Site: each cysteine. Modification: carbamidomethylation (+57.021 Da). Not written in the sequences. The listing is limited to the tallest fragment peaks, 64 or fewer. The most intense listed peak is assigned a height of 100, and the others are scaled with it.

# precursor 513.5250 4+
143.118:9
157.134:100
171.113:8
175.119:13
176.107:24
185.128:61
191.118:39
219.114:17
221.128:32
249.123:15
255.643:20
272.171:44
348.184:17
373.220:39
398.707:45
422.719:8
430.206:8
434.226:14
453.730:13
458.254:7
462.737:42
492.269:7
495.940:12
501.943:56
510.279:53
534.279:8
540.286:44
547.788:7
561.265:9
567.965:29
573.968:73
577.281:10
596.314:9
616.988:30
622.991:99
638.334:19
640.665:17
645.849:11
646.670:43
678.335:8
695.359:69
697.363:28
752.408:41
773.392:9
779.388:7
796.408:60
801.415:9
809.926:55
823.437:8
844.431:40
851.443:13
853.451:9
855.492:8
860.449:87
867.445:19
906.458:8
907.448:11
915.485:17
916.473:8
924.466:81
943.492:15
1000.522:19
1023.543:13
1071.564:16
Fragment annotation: internal VA-CO (143.118); a2 (157.134); internal VA (171.113); y1 (175.119); b2 (185.128); internal AF-CO (191.118); internal AF (219.114); internal FT-CO (221.128); internal FT (249.123); y4^2 (255.643); y2 (272.171); y6^2 (348.184); y3 (373.220); y7^2 (398.707); internal TDGR (430.206); y8^2 (434.226); y9-H2O^2 (453.730); y9^2 (462.737); y4-H2O (492.269); y15^3 (501.943); y4 (510.279); y16^3 (540.286); y11^2 (547.788); y17^3 (573.968); y18^3 (622.991); y5 (638.334); y13^2 (645.849); y19^3 (646.670); y6-NH3 (678.335); y6 (695.359); y15^2 (752.408); y7 (796.408); y16-NH3^2 (801.415); y16^2 (809.926); y17-H2O^2 (851.443); y17^2 (860.449); y8 (867.445); y9-H2O (906.458); y9 (924.466); y10 (1023.543)
Proposed peptides:
1. LAFTDGRPVAVGATGQHTPR: near certain, 99%
Molecular formula: C89H143N29O27
Calculated mass: 2050.0708 Da
Precursor error: +0.0 ppm
Cleavages seen: 17 of 19
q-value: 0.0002
Protein: Di-heme enzyme (F7D13_10785, A0ABX6EK03)
Observed mass: 2050.071 Da
Residues the ladder does not order: G6-R7, P8-V9

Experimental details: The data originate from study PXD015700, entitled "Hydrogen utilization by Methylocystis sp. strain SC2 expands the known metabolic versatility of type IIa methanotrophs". The sample under study is from Methylocystis hydrogenophila. The study tests whether the type IIa methanotroph Methylocystis sp. strain SC2 can use hydrogen together with methane to raise biomass and protein yield. Cultures were grown at different CH4/O2 ratios with or without added H2, and their proteomes were compared by label-free proteomics. The sample: strain: SC2; material: cells. Digestion was done with trypsin. Run on Q Exactive.